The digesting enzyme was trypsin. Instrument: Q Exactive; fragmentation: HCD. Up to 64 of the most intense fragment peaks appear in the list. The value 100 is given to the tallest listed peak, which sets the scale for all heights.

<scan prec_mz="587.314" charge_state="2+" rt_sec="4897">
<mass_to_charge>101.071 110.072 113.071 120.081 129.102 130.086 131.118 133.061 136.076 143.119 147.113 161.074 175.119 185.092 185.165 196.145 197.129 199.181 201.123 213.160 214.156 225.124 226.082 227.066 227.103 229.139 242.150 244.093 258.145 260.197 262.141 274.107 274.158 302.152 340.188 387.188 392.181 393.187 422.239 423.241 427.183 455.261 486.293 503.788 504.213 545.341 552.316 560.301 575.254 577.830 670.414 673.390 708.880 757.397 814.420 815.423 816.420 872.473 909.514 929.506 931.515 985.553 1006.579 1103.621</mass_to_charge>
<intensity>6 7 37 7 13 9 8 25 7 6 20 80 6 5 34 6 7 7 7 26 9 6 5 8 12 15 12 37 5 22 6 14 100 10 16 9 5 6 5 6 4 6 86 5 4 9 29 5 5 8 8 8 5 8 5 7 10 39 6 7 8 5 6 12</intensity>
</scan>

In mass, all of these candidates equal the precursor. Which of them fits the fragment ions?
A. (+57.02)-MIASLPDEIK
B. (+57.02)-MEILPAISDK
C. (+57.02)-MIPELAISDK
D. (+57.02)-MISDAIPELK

It is D, (+57.02)-MISDAIPELK. Looking at matched b and y ions, we get 5 for A, 3 for B, 5 for C and 9 for D.

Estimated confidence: 85%
Lower-ranked matches: M(+57.02)ISDAIPELK, 5%
Interpreted peaks (best match): 129.10 y1-18 | 130.09 y1-17 | 147.11 y1 | 161.07 a1 | 201.12 internal IS | 227.10 internal PE | 260.20 y2 | 274.16 a2 | 302.15 b2 | 340.19 internal IPE | 387.19 internal ISDA | 486.29 y4 | 504.21 b4 | 575.25 b5 | 670.41 y6 | 872.47 y8 | 985.55 y9